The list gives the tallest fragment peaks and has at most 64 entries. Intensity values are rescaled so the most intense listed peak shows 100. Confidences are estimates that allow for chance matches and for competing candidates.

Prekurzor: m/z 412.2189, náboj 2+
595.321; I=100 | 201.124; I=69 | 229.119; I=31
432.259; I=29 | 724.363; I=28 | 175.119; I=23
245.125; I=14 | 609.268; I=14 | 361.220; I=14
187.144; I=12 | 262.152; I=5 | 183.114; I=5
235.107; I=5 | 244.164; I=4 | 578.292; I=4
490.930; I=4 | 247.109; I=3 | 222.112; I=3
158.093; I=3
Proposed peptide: VEYAVSR (0.99)
Modified residues: none | Molecular formula: C36H58N10O12 | Monoisotopic mass: 822.4236 Da | Explained intensity: 88% | Bonds covered: 6 of 6 | From protein: NADH:ubiquinone oxidoreductase-like 20kDa subunit domain-containing protein (THAPSDRAFT_24132, B8C955) | Residues the ladder does not order: none
Explained peaks: y1-NH3 at 158.093 | y1 at 175.119 | a2 at 201.124 | b2 at 229.119 | internal YA at 235.107 | y2-NH3 at 245.125 | y2 at 262.152 | y3 at 361.220 | y4 at 432.259 | y5-NH3 at 578.292 | y5 at 595.321 | y6 at 724.363

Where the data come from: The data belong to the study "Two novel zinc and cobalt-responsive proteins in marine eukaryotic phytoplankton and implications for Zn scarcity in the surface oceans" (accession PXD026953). Recorded for this sample: organism: Thalassiosira pseudonana; strain: CCMP1335; material: whole cells; treatment: cobalt added (no zinc); time: log phase; medium: EDTA-buffered trace metal seawater medium. Enzyme: trypsin. Run on Q Exactive.